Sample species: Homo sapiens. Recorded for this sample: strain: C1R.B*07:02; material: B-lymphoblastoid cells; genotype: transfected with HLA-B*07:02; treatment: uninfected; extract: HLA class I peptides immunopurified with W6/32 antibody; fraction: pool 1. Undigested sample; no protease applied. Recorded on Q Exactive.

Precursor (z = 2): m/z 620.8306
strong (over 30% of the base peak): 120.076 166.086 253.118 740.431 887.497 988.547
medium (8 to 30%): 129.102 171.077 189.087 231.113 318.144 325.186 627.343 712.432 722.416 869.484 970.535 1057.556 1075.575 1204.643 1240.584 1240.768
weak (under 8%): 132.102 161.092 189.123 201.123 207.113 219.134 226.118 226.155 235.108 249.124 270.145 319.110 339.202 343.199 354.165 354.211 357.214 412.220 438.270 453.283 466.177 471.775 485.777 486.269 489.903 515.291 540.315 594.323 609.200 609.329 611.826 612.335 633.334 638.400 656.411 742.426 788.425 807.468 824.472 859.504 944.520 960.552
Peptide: KPQVSSIFTSF
ID confidence: 99%
Theoretical neutral mass: 1239.6499 Da
Precursor error: -2.7 ppm
Cleavages seen: 9 of 10
Source protein: Alkyldihydroxyacetonephosphate synthase, peroxisomal (AGPS, O00116)
Location: 433-443
Organism: Homo sapiens
Residues whose order the peaks leave open: K1-P2
Fragment annotation: internal-TS-CO at 161.092, y1 at 166.086, internal-TS-H2O at 171.077, internal-TS at 189.087, internal-SI at 201.123, internal-PQ at 226.118, b2 at 226.155, internal-FT-H2O at 231.113, y2-H2O at 235.108, internal-FT at 249.124, y2 at 253.118, internal-PQV at 325.186, y3 at 354.165, b3 at 354.211, internal-PQVS at 412.220, b4 at 453.283, b9-H2O(2+) at 485.777, b9-NH3(2+) at 486.269, b5 at 540.315, b6-H2O at 609.329, prec-H2O(2+) at 611.826, internal-PQVSSI at 612.335, b6 at 627.343, a7 at 712.432, b7-H2O at 722.416, b7 at 740.431, a8 at 859.504, b8-H2O at 869.484, b8 at 887.497, a9 at 960.552, b9-H2O at 970.535, b9 at 988.547, b10-H2O at 1057.556, b10 at 1075.575